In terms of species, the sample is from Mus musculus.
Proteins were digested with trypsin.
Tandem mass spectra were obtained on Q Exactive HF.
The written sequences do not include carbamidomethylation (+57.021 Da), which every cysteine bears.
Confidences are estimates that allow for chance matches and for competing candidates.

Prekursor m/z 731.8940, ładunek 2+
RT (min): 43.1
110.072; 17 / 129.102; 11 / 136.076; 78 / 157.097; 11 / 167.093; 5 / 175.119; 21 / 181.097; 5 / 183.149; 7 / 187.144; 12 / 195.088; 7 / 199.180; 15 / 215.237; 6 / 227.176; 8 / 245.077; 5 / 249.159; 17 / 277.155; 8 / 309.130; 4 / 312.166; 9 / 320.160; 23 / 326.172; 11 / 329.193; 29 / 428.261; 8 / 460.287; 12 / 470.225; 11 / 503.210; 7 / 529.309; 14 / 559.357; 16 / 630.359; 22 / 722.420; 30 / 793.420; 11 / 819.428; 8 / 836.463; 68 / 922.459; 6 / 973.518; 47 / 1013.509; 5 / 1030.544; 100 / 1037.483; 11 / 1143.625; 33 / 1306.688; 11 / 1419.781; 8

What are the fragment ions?
175.119: y1
460.287: y4
559.357: y5
722.420: y6
836.463: y7
973.518: y8
1030.544: y9
1143.625: y10
1306.688: y11
157.097: b1
320.160: b2
819.428: y7-NH3
1013.509: y9-NH3
129.102: a1
167.093: internal-GH-CO
195.088: internal-GH
249.159: internal-YL-CO
277.155: internal-YL
309.130: internal-GHN
110.072: immonium H
136.076: immonium Y

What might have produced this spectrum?
(+43.01)-LYLGHNYVTAIR (prob. 0.90)